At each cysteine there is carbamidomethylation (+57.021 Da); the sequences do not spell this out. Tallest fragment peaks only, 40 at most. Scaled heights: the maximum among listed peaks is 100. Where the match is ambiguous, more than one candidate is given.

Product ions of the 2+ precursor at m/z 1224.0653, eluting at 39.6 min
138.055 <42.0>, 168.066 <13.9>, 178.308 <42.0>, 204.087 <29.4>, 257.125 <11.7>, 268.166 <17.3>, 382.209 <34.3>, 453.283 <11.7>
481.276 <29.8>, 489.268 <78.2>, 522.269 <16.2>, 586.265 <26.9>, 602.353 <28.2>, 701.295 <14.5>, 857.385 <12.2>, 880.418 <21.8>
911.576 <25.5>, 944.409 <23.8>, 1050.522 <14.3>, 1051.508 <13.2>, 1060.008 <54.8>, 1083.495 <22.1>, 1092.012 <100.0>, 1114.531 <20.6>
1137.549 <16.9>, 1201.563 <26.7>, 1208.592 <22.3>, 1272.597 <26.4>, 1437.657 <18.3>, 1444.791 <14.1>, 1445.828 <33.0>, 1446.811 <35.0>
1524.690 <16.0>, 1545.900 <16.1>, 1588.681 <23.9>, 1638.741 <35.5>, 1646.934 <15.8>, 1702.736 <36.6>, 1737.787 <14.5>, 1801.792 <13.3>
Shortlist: {"YTPGLNVNSNDASGLSGVDYTM[+15.9949]R": 0.99}
Mods: oxidation on M22
Monoisotopic mass: 2446.1071 Da
Observed mass: 2446.116 Da
Marked peaks:
y4: 586.27
y5 +D: 701.30
y7 +GV: 857.39
y8 +S: 944.41
y10 +GL: 1114.53
y11 +S: 1201.56
y12 +A: 1272.60
y15 +SND: 1588.68
y16 +N: 1702.74
y17 +V: 1801.79
y21²⁺: 1092.01
y4-CH4SO: 522.27
y8-CH4SO: 880.42
y10-CH4SO: 1050.52
y12-CH4SO: 1208.59
y14-CH4SO: 1437.66
y15-CH4SO: 1524.69
y16-CH4SO: 1638.74
y21-CH4SO²⁺: 1060.01
y21-NH3²⁺: 1083.50
internal PGL: 268.17
internal PGLN: 382.21
internal PGLNV: 481.28

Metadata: The protease used was trypsin. Mass spectrometer Orbitrap Fusion Lumos, fragmentation HCD.